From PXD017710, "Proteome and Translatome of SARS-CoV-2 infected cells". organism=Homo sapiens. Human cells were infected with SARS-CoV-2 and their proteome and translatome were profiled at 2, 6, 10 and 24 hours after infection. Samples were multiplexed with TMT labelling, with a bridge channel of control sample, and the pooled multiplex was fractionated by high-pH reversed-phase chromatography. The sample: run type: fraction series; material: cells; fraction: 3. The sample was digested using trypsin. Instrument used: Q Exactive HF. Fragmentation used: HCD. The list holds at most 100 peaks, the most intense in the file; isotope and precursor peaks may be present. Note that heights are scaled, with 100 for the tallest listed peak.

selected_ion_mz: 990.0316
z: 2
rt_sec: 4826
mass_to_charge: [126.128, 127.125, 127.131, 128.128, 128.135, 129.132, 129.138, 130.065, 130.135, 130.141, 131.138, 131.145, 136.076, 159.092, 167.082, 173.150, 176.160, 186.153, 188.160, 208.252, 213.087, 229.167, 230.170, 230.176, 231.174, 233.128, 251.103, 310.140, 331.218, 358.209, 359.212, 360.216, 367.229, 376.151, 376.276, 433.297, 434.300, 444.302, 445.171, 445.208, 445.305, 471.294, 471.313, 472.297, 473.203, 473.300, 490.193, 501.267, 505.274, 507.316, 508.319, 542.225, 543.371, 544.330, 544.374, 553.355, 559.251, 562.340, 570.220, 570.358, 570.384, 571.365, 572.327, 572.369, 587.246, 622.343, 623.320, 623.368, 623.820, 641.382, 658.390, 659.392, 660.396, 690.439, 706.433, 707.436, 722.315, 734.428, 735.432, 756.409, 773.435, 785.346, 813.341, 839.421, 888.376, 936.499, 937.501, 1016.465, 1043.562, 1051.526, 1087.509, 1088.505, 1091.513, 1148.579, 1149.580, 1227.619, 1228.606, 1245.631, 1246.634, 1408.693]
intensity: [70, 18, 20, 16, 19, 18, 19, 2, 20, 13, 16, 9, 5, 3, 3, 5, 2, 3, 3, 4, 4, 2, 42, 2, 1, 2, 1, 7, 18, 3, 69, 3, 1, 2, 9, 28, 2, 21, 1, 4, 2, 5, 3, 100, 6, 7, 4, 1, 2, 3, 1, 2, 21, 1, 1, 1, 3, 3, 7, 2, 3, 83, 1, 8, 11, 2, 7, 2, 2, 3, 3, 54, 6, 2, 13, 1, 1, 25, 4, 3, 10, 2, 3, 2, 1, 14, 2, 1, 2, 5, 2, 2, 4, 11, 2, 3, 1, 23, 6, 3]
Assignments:
y1 376.276
y2 433.297
y3 562.340
y4 659.392
y5 773.435
y6 936.499
y7 1051.526
y8 1148.579
y9 1245.631
y9++ 623.320
y10 1408.693
b1 359.212
b2 472.297
b3 571.365
b4 734.428
b7 1043.562
y3-H2O 544.330
y4-H2O 641.382
y5-NH3 756.409
y9-H2O 1227.619
y9-NH3 1228.606
b3-H2O 553.355
a1 331.218
a2 444.302
a3 543.371
a4 706.433
internal PD 213.087
internal PPD 310.140
internal PDY 376.151
internal YPPD 473.203
internal PDYN 490.193
internal PPDYN 587.246
imm(Y) 136.076
intact tag 230.170
reporter 126.128
reporter 127.125
reporter 127.131
reporter 128.128
reporter 128.135
reporter 129.132
reporter 129.138
reporter 130.135
reporter 130.141
reporter 131.138
reporter 131.145
intact tag isotope 231.174
b1 isotope 360.216
y2 isotope 434.300
a2 isotope 445.305
b2 isotope 473.300
a3 isotope 544.374
b3 isotope 572.369
y9++ isotope 623.820
y4 isotope 660.396
a4 isotope 707.436
b4 isotope 735.432
y6 isotope 937.501
y8 isotope 1149.580
y9 isotope 1246.634
Candidate: [+229.1629]-ELVYPPDYNPEGK[+229.1629]
Probability: 0.99
Other possibilities: -
Modified residues: a TMT 6/10/11-plex tag on the N-terminus and a TMT 6/10/11-plex tag on K13; Molecular formula: C86[13C]8H141N17[15N]2O27; Monoisotopic mass: 1978.0453 Da; Mass error: +1.7 ppm; Share of listed intensity explained: 90%; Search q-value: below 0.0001; Species: Homo sapiens; Neutral mass: 1978.049 Da